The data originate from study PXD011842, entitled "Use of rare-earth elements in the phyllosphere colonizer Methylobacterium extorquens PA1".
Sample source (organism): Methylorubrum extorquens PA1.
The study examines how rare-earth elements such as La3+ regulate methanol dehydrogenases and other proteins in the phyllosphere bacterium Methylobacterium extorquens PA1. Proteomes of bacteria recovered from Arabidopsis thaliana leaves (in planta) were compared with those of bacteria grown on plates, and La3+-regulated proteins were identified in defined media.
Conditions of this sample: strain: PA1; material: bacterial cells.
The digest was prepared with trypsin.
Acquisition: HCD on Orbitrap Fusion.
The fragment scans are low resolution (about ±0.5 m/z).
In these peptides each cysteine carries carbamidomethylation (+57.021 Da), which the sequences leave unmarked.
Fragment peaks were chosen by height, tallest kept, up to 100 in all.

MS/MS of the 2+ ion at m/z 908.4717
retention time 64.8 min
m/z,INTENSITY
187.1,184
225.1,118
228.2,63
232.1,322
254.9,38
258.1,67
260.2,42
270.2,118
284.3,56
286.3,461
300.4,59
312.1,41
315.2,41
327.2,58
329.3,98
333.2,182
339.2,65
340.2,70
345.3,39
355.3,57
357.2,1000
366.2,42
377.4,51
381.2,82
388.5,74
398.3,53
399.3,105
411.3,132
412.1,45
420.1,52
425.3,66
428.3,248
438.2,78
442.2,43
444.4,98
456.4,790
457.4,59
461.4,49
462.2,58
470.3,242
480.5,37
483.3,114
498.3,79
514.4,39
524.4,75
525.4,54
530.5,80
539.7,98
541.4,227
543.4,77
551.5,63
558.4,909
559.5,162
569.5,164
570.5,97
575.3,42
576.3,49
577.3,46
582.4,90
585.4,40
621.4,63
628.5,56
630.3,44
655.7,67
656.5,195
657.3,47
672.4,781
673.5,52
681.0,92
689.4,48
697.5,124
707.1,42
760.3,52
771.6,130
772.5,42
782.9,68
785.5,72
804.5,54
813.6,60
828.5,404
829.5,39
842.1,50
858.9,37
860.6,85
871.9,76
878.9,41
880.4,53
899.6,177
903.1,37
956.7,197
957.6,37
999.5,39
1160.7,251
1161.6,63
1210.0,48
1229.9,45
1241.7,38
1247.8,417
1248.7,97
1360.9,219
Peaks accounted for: y2 +GR (232.1) | y3 +T (333.2) | y4 +Q (461.4) | y5 +P (558.4) | y6 +N (672.4) | y7 +V (771.6) | y8 +G (828.5) | y9 +Q (956.7) | y11 +GF (1160.7) | y12 +S (1247.8) | y13 +I (1360.9) | y13++ (681.0) | b2 +GE (187.1) | b3 +V (286.3) | b4 +A (357.2) | b5 +V (456.4) | b6 +I (569.5) | b7 +S (656.5) | b9 +GF (860.6) | y3-H2O (315.2) | y4-NH3 (444.4) | b4-H2O (339.2) | b6-H2O (551.5) | b13-NH3 (1241.7) | a4 (329.3) | a5 (428.3) | a6 (541.4) | a7 (628.5) | precursor-H2O++ (899.6) | b5 iso1 (457.4) | y5 iso1 (559.5) | b7 iso1 (657.3) | y6 iso1 (673.5) | y7 iso1 (772.5) | y8 iso1 (829.5) | y9 iso1 (957.6) | y11 iso1 (1161.6) | y12 iso1 (1248.7)
Hits:
- GEVAVISGFQGVNPQTGR (confident, 99%)
Modifications: none
Molecular formula: C78H126N24O26
Monoisotopic mass: 1814.9275 Da
Explained intensity: 68%
Cleavages seen: 14 of 17
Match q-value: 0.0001
Observed mass: 1814.929 Da